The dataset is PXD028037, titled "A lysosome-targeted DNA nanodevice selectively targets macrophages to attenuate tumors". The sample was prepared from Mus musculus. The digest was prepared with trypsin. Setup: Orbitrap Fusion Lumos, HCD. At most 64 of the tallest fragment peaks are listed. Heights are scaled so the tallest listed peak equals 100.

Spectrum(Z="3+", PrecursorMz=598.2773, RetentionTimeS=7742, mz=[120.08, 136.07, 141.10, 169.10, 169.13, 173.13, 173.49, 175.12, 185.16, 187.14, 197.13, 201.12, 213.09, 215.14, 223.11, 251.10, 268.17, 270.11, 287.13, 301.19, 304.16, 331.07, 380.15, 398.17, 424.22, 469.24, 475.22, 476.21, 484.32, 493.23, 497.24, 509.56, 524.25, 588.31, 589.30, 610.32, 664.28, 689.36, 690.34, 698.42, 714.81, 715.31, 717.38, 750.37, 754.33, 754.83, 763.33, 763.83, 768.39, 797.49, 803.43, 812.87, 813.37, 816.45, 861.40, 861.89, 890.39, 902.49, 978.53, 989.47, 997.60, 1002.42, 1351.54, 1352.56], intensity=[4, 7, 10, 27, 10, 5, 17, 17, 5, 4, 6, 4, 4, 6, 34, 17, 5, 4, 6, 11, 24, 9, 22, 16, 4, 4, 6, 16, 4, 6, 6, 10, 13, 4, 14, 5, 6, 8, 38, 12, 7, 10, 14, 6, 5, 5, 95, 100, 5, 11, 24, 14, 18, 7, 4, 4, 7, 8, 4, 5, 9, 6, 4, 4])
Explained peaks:
* 175.12 = y1 +R
* 524.25 = y4 +SFD
* 664.28 = y11²⁺
* 714.81 = y12²⁺ +T
* 763.33 = y13²⁺ +P
* 812.87 = y14²⁺ +V
* 169.10 = b2 +AP
* 268.17 = b3 +V
* 754.33 = y13-H2O²⁺
* 141.10 = a2
* 120.08 = Imm-F
* 136.07 = Imm-Y
* 715.31 = y12²⁺ 13C
* 754.83 = y13-H2O²⁺ 13C
* 763.83 = y13²⁺ 13C
* 813.37 = y14²⁺ 13C
Match: APVPTGEVYFADSFDR with a sodium ion in place of a proton (+21.982 Da); the site is not settled (low)
Observed mass: 1791.810 Da